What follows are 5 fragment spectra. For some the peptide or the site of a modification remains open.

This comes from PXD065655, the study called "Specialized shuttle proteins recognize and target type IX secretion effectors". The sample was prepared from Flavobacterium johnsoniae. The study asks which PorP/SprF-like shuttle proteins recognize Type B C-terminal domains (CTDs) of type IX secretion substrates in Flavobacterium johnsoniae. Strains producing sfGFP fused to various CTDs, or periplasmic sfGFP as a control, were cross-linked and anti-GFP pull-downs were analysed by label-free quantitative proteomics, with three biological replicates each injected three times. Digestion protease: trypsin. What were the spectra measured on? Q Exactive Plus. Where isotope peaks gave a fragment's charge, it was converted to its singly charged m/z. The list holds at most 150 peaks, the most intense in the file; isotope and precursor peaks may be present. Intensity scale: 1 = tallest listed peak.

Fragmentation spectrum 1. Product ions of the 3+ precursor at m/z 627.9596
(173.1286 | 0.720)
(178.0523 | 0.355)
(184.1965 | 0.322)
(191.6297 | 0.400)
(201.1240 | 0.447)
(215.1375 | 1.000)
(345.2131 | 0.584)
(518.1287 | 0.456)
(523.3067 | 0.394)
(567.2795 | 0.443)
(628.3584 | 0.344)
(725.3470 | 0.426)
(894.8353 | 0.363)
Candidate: TVVNPSQANDMSAYQEK
Posterior probability: 60%
Ions assigned: y4 567.2795, y6 725.3470, b2 201.1240, a2 173.1286

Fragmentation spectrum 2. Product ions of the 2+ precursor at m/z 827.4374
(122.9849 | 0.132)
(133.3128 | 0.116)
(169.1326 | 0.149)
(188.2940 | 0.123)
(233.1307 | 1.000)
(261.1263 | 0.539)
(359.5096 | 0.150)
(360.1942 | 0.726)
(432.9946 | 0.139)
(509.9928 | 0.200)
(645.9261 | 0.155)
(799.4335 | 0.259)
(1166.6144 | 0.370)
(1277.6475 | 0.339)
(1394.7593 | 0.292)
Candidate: M[+15.9949]IVQGGGPVLGYFATK
Posterior probability: 90%
Chemical formula: C76H120N18O21S | Mass error: +0.4 ppm
Ions assigned: y7 799.4335, y12 1166.6144, b2 261.1263, b3 360.1942, y13-NH3 1277.6475, a2 233.1307

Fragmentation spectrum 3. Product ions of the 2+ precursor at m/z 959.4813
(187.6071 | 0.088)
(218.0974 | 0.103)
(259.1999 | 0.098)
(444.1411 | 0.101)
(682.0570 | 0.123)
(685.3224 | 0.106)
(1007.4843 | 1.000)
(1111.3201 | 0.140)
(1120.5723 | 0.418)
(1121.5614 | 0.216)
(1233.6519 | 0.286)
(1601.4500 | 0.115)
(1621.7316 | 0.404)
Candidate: IDEANAALLGAEGQFEAAK
Posterior probability: 60%
Ions assigned: y10 1007.4843, y11 1120.5723, y12 1233.6519, b7 685.3224

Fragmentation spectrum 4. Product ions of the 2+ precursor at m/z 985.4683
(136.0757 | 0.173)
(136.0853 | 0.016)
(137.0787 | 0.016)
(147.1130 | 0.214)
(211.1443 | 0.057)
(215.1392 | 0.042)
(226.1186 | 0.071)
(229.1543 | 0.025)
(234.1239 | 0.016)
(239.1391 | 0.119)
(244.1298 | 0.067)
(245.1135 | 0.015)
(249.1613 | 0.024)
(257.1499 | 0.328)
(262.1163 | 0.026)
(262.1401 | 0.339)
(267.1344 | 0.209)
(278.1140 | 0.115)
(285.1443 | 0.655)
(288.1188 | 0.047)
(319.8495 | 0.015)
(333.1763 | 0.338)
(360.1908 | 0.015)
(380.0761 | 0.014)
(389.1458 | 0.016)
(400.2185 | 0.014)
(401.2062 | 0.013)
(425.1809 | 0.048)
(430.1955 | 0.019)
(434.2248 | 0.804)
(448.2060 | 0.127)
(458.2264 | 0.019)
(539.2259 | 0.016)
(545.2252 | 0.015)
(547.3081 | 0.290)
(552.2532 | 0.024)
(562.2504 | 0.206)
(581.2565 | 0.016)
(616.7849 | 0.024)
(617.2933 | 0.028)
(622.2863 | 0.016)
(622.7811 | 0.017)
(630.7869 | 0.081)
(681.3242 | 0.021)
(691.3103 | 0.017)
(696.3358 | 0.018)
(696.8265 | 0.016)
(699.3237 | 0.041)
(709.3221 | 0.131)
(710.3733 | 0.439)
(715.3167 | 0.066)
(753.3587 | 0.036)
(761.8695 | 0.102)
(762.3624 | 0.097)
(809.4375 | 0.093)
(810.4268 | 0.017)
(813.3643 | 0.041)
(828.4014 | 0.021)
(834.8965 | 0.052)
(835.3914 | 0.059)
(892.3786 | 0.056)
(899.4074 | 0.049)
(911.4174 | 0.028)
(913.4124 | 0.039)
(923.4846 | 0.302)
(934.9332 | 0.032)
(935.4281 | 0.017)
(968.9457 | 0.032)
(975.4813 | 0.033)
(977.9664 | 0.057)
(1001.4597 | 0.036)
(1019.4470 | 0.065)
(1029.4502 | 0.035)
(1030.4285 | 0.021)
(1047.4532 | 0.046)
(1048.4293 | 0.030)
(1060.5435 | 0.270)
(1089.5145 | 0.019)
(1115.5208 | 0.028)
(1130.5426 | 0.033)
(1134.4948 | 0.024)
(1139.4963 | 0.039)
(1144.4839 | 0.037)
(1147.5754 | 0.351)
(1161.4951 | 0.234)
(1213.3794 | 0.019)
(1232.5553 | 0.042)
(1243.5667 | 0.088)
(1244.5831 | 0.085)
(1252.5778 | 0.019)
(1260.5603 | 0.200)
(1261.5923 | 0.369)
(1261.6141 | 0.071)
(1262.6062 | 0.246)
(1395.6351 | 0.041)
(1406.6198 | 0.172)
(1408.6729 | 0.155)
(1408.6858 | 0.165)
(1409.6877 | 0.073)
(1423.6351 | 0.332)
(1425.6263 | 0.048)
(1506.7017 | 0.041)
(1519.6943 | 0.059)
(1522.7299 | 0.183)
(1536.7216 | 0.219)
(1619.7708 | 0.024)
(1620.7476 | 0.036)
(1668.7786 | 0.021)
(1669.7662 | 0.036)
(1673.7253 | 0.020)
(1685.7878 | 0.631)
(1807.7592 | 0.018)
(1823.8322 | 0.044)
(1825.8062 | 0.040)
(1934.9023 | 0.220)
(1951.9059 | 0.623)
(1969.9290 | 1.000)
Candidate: unknown

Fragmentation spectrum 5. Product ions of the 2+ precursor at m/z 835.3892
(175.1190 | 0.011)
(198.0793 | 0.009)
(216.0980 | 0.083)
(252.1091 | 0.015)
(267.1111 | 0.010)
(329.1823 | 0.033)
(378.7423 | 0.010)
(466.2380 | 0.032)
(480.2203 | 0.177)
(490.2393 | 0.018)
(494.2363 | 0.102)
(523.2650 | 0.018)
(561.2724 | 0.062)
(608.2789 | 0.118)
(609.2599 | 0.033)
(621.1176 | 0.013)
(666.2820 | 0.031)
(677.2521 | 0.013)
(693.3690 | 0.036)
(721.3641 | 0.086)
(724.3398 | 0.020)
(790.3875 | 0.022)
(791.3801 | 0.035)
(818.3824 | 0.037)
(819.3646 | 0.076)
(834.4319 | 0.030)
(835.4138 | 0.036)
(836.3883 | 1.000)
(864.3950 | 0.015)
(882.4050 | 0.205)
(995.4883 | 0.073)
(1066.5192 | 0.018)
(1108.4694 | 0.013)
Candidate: none found